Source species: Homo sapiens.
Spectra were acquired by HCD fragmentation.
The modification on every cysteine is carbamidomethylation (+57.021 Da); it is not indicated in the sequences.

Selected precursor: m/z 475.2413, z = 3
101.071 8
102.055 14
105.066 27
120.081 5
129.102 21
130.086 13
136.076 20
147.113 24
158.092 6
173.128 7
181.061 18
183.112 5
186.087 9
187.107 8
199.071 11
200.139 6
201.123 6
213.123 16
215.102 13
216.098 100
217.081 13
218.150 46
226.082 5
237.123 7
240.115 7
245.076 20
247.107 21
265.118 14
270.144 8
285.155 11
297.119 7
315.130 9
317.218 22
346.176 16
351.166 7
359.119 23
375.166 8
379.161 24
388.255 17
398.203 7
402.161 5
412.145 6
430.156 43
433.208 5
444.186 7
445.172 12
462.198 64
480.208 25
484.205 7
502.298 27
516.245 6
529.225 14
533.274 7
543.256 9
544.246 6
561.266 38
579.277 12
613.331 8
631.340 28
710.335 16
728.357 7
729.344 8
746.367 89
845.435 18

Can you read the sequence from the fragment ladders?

Precursor (3+) at m/z 475.2413: neutral mass 1422.702 Da.

From the C-terminus, the y series, with water plus one proton (19.018) as its origin:
y1 147.113: +128.095 = K
y2 218.150: +71.037 = A
y3 317.218: +99.068 = V
y4 388.255: +71.037 = A
y5 502.298: +114.043 = N
y6 631.340: +129.042 = E
y7 746.367: +115.027 = D
y8 845.435: +99.068 = V
Difference between MH+ and the last y ion: 578.27 = an unresolved gap

From the N-terminus, the b series, with one proton (1.007) as its origin:
b2 216.098: +215.091 = a gap that could be N + T, or Q + S
b3 379.161: +163.063 = Y
b4 480.208: +101.047 = T
b5 579.277: +99.069 = V

These singly charged ions give only part of the sequence: [215.091]YTVVDENAVAK.

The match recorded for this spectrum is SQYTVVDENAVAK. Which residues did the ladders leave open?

215.091 = SQ (calculated 215.091)
Whole peptide: calculated 1422.699 Da, measured 1422.702.

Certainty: secure
Peak labels: 216.098 [b2], 746.367 [y7], 462.198 [b4-H2O], 218.150 [y2], 430.156 [internal-DENA], 561.266 [b5-H2O], 631.340 [y6], 502.298 [y5], 480.208 [b4], 147.113 [y1], 379.161 [b3], 359.119 [internal-DEN], 317.218 [y3], 129.102 [y1-H2O], 247.107 [internal-YT-H2O], 136.076 [Y immonium], 245.076 [internal-DE], 845.435 [y8], 388.255 [y4], 102.055 [E immonium], 265.118 [internal-YT], 215.102 [internal-VD], 217.081 [internal-DE-CO], 130.086 [y1-NH3], 579.277 [b5], 285.155 [internal-NAV], 199.071 [b2-NH3], 186.087 [internal-NA], 315.130 [internal-ENA], 187.107 [internal-VD-CO], 729.344 [y7-NH3], 101.071 [Q immonium], 613.331 [y6-H2O], 297.119 [internal-ENA-H2O], 728.357 [y7-H2O], 237.123 [internal-YT-CO], 351.166 [a3], 201.123 [y2-NH3], 200.139 [y2-H2O], 158.092 [internal-NA-CO]